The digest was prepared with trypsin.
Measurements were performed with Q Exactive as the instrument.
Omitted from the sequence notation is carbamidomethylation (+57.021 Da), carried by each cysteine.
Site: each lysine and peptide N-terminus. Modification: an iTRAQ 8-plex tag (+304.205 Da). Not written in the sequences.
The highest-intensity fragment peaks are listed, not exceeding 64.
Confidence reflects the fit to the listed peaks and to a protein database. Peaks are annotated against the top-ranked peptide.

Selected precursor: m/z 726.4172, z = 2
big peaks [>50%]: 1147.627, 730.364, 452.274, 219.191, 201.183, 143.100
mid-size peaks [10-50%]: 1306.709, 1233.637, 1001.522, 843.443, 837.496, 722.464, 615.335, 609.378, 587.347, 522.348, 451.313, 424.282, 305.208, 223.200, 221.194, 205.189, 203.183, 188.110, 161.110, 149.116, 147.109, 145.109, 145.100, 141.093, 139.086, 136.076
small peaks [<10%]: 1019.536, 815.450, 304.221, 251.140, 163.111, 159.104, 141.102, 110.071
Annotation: y1 +K 451.313; y2 +A 522.348; y3 +S 609.378; y4 +L 722.464; y5 +D 837.496; b1 +F 452.274; b2 +Y 615.335; b3 +D 730.364; b4 +L 843.443; b6 +SA 1001.522; a1 424.282; a2 587.347; a4 815.450; imm. Y 136.076; tag ion 305.208
Top candidate: FYDLSAK (very strong, 99%)
Modified residues: only the fixed ones
Elemental formula: C54[13C]14H106N14[15N]2O18
Monoisotopic mass: 1450.8281 Da
Intensity explained: 43%
Bonds covered: 6 of 6
From protein: Glutathione peroxidase (B5AAW7)
Protein positions: 8-14
Taxon: Ctenopharyngodon idella
Neutral mass: 1450.820 Da